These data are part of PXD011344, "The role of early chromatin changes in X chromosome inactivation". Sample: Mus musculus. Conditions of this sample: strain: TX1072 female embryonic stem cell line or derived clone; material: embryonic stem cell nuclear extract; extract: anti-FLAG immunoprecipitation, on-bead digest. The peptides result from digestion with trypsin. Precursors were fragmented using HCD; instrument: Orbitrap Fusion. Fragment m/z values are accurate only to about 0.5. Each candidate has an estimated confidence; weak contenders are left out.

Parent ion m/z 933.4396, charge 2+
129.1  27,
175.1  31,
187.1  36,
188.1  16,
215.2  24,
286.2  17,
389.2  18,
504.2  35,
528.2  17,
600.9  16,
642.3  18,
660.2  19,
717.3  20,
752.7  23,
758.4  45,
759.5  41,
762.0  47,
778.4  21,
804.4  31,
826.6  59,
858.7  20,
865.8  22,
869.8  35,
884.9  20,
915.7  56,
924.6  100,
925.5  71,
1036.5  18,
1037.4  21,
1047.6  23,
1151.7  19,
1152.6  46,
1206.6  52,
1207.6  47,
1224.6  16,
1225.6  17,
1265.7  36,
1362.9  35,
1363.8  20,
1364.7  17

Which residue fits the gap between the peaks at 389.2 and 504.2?
Delta = 115.0; match: aspartate (D) (residue mass 115.0).

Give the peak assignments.
175.1: y1
286.2: y2-NH3
389.2: b3
504.2: b4
642.3: b6-H2O
660.2: b6
717.3: b7
804.4: y7
869.8: y16^2+
924.6: parent-H2O^2+
1206.6: y11
1207.6: y11 M+1

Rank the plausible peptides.
1. KMEDGVGCLETAEEAKR: 0.99